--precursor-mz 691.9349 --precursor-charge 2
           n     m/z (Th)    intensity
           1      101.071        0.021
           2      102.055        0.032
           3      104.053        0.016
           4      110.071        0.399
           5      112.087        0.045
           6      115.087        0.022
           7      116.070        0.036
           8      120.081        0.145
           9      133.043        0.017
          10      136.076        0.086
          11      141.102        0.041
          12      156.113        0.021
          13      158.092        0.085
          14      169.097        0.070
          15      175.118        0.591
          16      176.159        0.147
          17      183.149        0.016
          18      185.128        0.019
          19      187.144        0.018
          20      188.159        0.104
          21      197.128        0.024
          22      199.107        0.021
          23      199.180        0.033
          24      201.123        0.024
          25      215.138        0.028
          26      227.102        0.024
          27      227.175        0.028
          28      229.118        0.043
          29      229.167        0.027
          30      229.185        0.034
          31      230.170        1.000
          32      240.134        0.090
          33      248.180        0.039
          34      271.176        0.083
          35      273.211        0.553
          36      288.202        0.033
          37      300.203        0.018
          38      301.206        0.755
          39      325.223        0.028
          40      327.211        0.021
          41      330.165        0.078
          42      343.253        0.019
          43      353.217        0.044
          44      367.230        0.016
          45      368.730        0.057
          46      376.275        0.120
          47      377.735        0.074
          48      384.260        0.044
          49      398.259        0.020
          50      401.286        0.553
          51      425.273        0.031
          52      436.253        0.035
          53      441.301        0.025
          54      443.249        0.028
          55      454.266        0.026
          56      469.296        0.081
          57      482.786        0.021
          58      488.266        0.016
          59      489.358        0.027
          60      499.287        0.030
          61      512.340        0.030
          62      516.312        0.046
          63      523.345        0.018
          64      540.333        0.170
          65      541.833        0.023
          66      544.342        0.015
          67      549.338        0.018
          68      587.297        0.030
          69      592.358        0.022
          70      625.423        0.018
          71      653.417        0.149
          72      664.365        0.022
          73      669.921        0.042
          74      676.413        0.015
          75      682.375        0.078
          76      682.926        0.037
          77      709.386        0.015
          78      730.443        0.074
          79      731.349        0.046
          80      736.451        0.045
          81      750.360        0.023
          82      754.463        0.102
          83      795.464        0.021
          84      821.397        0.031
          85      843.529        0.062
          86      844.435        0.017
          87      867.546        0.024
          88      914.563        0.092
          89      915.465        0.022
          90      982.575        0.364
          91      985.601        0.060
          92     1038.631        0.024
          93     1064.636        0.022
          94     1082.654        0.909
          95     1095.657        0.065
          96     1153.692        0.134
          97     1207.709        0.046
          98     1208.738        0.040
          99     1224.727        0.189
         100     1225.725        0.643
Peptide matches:
1) (tmt)-APAALTLDLLR	0.99
Modified residues: a TMT 6/10/11-plex tag on the N-terminus | Calculated monoisotopic mass: 1381.8496 Da | Precursor error: +4.1 ppm | Intensity explained: 68% | Bond coverage: 10 of 10 | Protein match: Gamma-glutamyltransferase (NEMVEDRAFT_v1g169538, A7SE49) | Protein positions: 89-99
Fragment assignments:
175.118: y1
288.202: y2
401.286: y3
516.312: y4
730.443: y6
843.529: y7
914.563: y8
985.601: y9
1082.654: y10
541.833: y10 2+
301.206: b1
398.259: b2
469.296: b3
540.333: b4
653.417: b5
754.463: b6
867.546: b7
982.575: b8
1095.657: b9
1208.738: b10
158.092: y1-NH3
271.176: y2-NH3
384.260: y3-NH3
499.287: y4-NH3
1064.636: y10-H2O
736.451: b6-H2O
273.211: a1
441.301: a3
512.340: a4
625.423: a5
682.926: precursor-H2O 2+
141.102: int. PA-CO
169.097: int. PA
185.128: int. AL
187.144: int. LT-CO
197.128: int. LT-H2O
199.180: int. LL-CO
201.123: int. LD-CO
215.138: int. LT
227.175: int. LL
229.118: int. LD
240.134: int. PAA
330.165: int. TLD
353.217: int. PAAL
443.249: int. LTLD
454.266: int. PAALT
112.087: imm. R-NH3
230.170: whole tag

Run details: Sample species: Nematostella vectensis. Sample details: material: decellularized mesoglea (extracellular matrix). Proteolysis was carried out with trypsin. The instrument was Q Exactive.